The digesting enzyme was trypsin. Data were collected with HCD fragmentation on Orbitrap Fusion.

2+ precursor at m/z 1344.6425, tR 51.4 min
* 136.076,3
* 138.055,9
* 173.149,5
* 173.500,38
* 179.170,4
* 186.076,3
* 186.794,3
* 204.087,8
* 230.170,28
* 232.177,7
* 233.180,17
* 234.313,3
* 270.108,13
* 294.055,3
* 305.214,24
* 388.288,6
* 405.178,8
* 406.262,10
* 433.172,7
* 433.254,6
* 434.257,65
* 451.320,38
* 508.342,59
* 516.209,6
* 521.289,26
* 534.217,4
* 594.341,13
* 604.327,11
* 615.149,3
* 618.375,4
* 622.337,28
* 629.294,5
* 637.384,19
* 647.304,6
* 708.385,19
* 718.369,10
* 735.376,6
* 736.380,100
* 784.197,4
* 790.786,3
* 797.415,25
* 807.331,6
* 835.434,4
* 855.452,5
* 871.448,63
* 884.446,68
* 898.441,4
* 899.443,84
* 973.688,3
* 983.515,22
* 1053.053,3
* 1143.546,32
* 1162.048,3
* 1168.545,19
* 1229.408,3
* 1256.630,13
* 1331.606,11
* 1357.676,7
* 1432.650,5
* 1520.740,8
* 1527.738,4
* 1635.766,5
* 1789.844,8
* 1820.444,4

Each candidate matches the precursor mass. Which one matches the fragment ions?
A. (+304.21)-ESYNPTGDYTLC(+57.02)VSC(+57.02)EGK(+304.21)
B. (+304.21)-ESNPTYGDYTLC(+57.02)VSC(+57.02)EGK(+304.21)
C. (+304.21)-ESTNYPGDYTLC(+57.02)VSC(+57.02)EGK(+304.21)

Option C. How many b and y ions match? 16 for A, 16 for B and 20 for C.

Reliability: high
Annotation: 451.320 y1+, 508.342 y2+, 637.384 y3+, 797.415 y4+, 884.446 y5+, 983.515 y6+, 1143.546 y7+, 1256.630 y8+, 1357.676 y9+, 1520.740 y10+, 1635.766 y11+, 1789.844 y13+, 434.257 b1+, 521.289 b2+, 622.337 b3+, 736.380 b4+, 899.443 b5+, 1168.545 b8+, 1331.606 b9+, 1432.650 b10+, 604.327 b3-H2O+, 718.369 b4-H2O+, 1527.738 b11-H2O+, 406.262 a1+, 594.341 a3+, 708.385 a4+, 871.448 a5+, 270.108 internal PGD, 433.172 internal YPGD, 534.217 internal PGDYT, 647.304 internal PGDYTL, 136.076 imm(Y), 305.214 cleaved tag